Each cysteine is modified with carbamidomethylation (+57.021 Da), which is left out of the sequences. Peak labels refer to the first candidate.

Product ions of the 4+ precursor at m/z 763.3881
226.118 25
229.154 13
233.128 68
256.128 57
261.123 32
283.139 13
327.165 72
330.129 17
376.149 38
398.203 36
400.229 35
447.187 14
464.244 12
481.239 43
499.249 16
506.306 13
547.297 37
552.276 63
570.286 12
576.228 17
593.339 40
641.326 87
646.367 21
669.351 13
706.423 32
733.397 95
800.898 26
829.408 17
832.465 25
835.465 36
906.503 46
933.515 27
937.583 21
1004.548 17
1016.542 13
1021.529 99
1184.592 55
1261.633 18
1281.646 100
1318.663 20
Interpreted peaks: 400.229 = y_4 | 547.297 = y_5 +F | 646.367 = y_6 +V | 733.397 = y_7 +S | 832.465 = y_8 +V | 933.515 = y_9 +T | 1004.548 = y_10 +A | 1261.633 = y_12 +PC | 1318.663 = y_13 +G | 800.898 = y_17(2+) | 829.408 = y_18(2+) +G | 256.128 = b_3 +[Acetyl]-AAA | 327.165 = b_4 +A | 398.203 = b_5 +A | 499.249 = b_6 +T | 570.286 = b_7 +A | 669.351 = b_8 +V | 481.239 = b_6-18 | 552.276 = b_7-18 | 226.118 = internal-PGA | 283.139 = internal-GPGA
First choice: [Acetyl]-AAAAATAVGPGAGSAGVAGPGGAGPCATVSVFPGAR
Match confidence: 90%
Modified residues: acetylation on the N-terminus | Elemental formula: C130H208N40O43S | Theoretical neutral mass: 3049.5040 Da | Precursor mass error: +6.3 ppm | Share of listed intensity explained: 48% | Residues the ladder does not order: A1-A3, G9-A18, P20-A23, P25-C26, P33-R36
Apparently also in the isolation window: GSVPYDAELSFALR (2+, m/z 762.89): 506.306 = y_4 | 593.339 = y_5 | 706.423 = y_6 | 835.465 = y_7 | 906.503 = y_8 | 1021.529 = y_9 | 1184.592 = y_10 | 1281.646 = y_11

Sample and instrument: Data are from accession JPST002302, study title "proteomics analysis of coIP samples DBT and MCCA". Biological source: Mus musculus. Experimental condition: genotype: wild type; treatment: IgG control pull-down. Proteolytic enzyme: trypsin. The measurements used Q Exactive as the mass spectrometer and HCD for fragmentation.